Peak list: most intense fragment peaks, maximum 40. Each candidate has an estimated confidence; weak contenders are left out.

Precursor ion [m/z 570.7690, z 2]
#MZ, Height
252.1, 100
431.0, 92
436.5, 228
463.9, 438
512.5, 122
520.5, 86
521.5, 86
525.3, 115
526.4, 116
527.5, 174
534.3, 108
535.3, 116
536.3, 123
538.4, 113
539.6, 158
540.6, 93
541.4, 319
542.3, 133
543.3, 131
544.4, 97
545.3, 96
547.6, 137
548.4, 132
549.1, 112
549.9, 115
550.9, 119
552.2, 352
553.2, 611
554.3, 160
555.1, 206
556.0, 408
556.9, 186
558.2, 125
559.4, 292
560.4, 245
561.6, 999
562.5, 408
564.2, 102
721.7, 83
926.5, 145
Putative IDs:
1. TLC(+47.98)SKAENAR (0.30)
Fragment annotation: {"926.5": "y8", "463.9": "y8^2", "520.5": "y9^2", "564.2": "b5-NH3", "561.6": "precursor-H2O^2"}

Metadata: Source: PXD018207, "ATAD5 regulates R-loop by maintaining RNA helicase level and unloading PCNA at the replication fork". Sample organism: Homo sapiens. HEK293T nuclear extracts, Strep-Tactin pull-down of Strep-tagII-ATAD5, desthiobiotin elution, SDS-PAGE, in-gel trypsin digestion; EASY-nLC 1200 with PepMap C18 column, Orbitrap Fusion Lumos MS/MS. Sample conditions: strain: HEK293T; material: nuclear extract; extract: Strep-Tactin pull-down. Digested with trypsin. Acquisition details: instrument Orbitrap Fusion Lumos, fragmentation CID. Fragments were measured at unit resolution, so match them within 0.5 m/z.